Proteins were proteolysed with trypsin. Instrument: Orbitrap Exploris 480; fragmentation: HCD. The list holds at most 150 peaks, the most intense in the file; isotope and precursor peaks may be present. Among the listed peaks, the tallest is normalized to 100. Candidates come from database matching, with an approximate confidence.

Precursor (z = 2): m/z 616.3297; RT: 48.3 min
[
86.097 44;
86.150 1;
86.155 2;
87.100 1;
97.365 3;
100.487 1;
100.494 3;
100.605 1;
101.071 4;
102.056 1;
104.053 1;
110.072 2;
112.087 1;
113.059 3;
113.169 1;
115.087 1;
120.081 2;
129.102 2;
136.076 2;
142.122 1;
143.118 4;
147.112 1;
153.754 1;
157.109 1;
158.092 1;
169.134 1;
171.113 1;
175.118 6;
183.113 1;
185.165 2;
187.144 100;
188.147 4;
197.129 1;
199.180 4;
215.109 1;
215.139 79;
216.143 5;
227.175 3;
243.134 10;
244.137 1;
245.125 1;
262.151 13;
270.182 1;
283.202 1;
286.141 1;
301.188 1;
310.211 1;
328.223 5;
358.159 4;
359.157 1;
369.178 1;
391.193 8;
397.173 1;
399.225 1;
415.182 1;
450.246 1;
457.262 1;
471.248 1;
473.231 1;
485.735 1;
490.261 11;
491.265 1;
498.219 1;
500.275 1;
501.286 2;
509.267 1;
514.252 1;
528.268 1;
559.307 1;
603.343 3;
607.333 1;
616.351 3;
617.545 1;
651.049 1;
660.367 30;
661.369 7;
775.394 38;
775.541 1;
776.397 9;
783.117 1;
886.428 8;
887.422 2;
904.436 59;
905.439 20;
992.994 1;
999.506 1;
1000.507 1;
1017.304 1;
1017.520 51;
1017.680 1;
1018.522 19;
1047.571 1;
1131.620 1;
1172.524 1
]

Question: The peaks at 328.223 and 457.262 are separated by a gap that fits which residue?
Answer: Difference 129.039, in line with glutamate (E) (residue mass 129.043).

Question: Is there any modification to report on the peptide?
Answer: Nope.

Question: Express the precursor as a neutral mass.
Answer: Take the m/z, subtract 1.00728, multiply what remains by 2, and you get 1230.645 Da.

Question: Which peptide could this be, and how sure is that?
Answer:
#1 TLIEDGLVESR (prob. 99%)

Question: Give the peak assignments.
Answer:
86.097  imm L/I
87.100  imm L/I M+1
102.056  imm E
112.087  imm R-NH3
143.118  internal GL-CO
157.109  y1-H2O
158.092  y1-NH3
171.113  internal GL
175.118  y1
187.144  a2
188.147  a2 M+1
197.129  b2-H2O
199.180  internal LI-CO
215.139  b2
216.143  b2 M+1
227.175  internal LI
243.134  internal IE
244.137  internal IE M+1
245.125  y2-NH3
262.151  y2
270.182  internal GLV
286.141  internal DGL
310.211  b3-H2O
328.223  b3
358.159  internal IED
391.193  y3
399.225  internal GLVE
415.182  internal IEDG
457.262  b4
471.248  internal LIED
473.231  y4-NH3
490.261  y4
491.265  y4 M+1
509.267  y9(2+)
603.343  y5
660.367  y6
661.369  y6 M+1
775.394  y7
776.397  y7 M+1
886.428  y8-H2O
904.436  y8
905.439  y8 M+1
999.506  y9-H2O
1017.520  y9
1018.522  y9 M+1

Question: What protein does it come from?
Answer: Transcriptional regulator, MarR family (Pden_2601, A1B594), residues 89 to 99.